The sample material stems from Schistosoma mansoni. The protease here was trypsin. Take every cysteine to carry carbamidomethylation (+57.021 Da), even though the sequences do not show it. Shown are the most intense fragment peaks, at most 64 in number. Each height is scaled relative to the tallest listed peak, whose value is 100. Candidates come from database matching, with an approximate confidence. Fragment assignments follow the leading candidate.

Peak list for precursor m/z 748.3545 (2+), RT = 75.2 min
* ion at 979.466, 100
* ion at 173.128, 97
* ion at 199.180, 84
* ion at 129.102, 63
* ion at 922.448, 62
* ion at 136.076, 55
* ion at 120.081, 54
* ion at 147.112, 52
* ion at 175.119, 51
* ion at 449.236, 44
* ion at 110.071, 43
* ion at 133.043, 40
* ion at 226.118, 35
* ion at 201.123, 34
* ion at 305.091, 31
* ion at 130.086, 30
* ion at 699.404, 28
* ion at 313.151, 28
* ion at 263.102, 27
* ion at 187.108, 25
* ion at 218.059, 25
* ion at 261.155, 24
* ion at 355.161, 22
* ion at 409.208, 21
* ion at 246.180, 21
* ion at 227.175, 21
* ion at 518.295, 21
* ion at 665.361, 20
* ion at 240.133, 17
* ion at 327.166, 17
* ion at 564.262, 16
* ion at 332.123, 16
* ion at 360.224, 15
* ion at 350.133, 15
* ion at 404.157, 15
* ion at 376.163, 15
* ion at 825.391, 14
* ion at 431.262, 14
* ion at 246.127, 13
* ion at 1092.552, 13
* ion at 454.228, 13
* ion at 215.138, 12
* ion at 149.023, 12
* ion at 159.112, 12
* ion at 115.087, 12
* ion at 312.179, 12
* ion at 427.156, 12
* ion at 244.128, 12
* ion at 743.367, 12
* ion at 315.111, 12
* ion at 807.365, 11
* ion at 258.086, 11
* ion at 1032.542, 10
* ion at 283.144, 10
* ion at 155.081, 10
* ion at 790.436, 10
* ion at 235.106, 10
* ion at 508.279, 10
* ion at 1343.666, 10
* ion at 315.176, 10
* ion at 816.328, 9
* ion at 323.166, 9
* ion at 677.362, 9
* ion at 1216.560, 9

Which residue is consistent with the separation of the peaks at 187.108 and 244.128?
It works out to 57.020, which fits glycine (G) (residue mass 57.021).

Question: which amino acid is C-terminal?
K, that is, lysine.

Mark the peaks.
147.112 → y1
246.180 → y2
360.224 → y3
431.262 → y4
518.295 → y5
665.361 → y6
825.391 → y7
922.448 → y8
979.466 → y9
1092.552 → y10
187.108 → b2
244.128 → b3
404.157 → b4
129.102 → y1-18
130.086 → y1-17
226.118 → b3-18
159.112 → a2
376.163 → a4
305.091 → int. SGC
315.111 → int. GPC
120.081 → imm F
133.043 → imm C(cam)

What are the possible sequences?
VSGCIGPCFSANVK
Reliability: near certain

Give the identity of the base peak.
The signal at m/z 979.466 is annotated y9: the last 9 residues (GPCFSANVK), charge 1+.

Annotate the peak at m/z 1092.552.
What appears at m/z 1092.552 is y10, namely the last 10 residues (IGPCFSANVK), charge 1+.